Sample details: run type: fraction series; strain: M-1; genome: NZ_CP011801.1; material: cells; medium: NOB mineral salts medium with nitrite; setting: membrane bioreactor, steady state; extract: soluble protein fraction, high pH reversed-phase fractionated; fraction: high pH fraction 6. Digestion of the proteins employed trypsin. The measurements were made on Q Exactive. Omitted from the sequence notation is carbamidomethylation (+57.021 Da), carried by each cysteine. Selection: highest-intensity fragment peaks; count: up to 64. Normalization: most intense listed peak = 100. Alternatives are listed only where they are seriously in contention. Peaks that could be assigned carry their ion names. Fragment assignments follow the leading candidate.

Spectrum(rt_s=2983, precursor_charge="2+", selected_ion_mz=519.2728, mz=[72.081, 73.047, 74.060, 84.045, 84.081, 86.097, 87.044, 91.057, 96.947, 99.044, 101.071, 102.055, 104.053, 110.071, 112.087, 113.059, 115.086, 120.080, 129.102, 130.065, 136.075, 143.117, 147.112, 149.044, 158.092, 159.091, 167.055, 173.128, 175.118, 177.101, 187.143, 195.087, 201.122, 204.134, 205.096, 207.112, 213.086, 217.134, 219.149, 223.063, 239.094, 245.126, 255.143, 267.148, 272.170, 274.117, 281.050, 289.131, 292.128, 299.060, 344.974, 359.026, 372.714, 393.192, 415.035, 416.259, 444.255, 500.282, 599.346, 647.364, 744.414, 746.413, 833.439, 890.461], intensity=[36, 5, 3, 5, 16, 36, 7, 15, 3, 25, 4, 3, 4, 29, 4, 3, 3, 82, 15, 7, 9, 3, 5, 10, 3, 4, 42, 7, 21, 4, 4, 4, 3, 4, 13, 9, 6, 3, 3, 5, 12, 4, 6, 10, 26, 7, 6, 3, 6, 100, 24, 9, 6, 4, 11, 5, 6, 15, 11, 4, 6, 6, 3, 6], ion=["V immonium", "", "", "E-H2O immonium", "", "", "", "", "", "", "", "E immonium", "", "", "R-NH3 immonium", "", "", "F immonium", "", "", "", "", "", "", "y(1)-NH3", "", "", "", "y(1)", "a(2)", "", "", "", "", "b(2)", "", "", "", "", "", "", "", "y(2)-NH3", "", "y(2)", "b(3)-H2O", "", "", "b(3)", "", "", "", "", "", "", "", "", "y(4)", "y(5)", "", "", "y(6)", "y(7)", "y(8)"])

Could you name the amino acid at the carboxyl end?
It is arginine (R).

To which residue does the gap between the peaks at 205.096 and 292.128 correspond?
Gap 87.032: serine (S), residue mass 87.032.

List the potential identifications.
FGSFVVEPR
Confidence: 0.99

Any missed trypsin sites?
Missed cleavages: none.

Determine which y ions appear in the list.
y1, y2, y4, y5, y6, y7 and y8.

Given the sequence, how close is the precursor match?
We calculate m/z 519.2744, so the error is -3.0 ppm.

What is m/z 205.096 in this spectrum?
m/z: 205.096 | Ion: b(2) | Description: the first 2 residues (FG), charge 1+